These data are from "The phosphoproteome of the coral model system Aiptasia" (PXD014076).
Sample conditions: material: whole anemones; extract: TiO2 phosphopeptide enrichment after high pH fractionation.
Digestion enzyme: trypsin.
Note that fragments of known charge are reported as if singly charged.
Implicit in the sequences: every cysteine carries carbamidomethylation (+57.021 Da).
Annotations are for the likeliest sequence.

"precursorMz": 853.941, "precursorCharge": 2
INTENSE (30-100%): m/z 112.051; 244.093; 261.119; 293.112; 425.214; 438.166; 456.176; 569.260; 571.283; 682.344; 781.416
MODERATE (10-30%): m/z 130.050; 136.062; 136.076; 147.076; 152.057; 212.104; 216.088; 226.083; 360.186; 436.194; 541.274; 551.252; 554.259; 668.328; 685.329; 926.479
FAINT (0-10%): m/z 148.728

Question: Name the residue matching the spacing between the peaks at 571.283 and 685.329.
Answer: Peak-to-peak difference 114.046; matches asparagine (N), residue mass 114.043.

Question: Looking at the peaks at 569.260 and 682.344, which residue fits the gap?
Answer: The match is leucine or isoleucine (L/I): gap 113.084, residue mass 113.084.

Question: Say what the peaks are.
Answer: 130.050: y1-NH3 | 136.076: Y immonium | 147.076: y1 | 212.104: internal-NP | 244.093: y2-NH3 | 261.119: y2 | 293.112: b2 | 360.186: y3 | 425.214: internal-NPNV | 438.166: b3-H2O | 456.176: b3 | 551.252: b4-H2O | 554.259: y5-NH3 | 569.260: b4 | 571.283: y5 | 682.344: b5 | 685.329: y6 | 781.416: b6 | 926.479: y8

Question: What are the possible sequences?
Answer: EYYLIVIQNPNVNQ
Assignment confidence: 99%
Other candidates: nothing close

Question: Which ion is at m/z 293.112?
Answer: That peak, m/z 293.112, is b2: the first 2 residues (EY), charge 1+.

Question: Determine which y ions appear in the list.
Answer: y1, y2, y3, y5, y6 and y8.

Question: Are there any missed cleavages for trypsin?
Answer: No, none.